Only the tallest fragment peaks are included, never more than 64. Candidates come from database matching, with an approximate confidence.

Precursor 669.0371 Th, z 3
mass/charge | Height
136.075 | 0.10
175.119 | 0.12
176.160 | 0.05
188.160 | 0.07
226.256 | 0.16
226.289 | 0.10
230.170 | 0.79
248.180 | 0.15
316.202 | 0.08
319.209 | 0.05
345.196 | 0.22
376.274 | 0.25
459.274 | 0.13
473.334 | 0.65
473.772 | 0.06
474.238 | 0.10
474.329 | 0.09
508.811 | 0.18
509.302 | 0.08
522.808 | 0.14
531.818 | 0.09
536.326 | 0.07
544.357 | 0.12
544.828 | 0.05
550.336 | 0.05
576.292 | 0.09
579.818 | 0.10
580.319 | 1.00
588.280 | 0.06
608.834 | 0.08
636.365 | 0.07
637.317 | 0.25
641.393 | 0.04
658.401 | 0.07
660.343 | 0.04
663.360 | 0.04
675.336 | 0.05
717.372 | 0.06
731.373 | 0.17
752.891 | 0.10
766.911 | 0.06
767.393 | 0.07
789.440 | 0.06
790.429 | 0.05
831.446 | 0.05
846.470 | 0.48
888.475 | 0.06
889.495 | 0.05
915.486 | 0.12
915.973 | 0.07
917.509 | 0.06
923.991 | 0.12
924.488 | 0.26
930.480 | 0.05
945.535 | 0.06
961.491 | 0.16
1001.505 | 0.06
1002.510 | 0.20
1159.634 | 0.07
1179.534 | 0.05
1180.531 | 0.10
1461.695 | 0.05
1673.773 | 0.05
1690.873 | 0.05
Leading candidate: (+229.16)-DENK(+229.16)VDGMNAPK(+229.16)
Est. probability: 99%
Runners-up: none in contention
Mods: a TMT 6/10/11-plex tag on the N-terminus, a TMT 6/10/11-plex tag on K4 and a TMT 6/10/11-plex tag on K12; Theoretical neutral mass: 2004.0919 Da; Precursor error: -1.2 ppm; Matched intensity: 53%; Backbone bonds with an ion: 11 of 11; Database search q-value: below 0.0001; Protein match: Eukaryotic translation initiation factor 4B (EIF4B, P23588); Taxon: Homo sapiens; Residues the ladder does not order: none
Fragment matches: {"b6^2": 580.319, "cleaved tag": 230.170, "y2": 473.334, "y6": 846.470, "y1": 376.274, "b1": 345.196, "b9^2": 731.373, "y7": 961.491, "b5^2": 522.808, "y3": 544.357, "b2": 474.238, "b7^2": 608.834, "b6": 1159.634, "y4": 658.401, "y5": 789.440, "b3": 588.280, "b4": 945.535, "precursor-NH3^3": 663.360}

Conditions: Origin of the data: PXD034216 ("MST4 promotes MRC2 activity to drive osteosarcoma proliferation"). Biological source: Homo sapiens. Cell pellets lysed in SDT buffer, FASP trypsin digestion, TMT 6-plex labelling, high-pH reverse-phase fractionation, nanoLC C18 separation, Orbitrap data-dependent top10 HCD acquisition in positive mode. Experimental condition: strain: SaOS-2; material: osteosarcoma cells; tmt mix: MST4 overexpression and empty vector control, three replicates each. Protein digestion was performed with trypsin. Instrument: Orbitrap Fusion (fragmentation by HCD).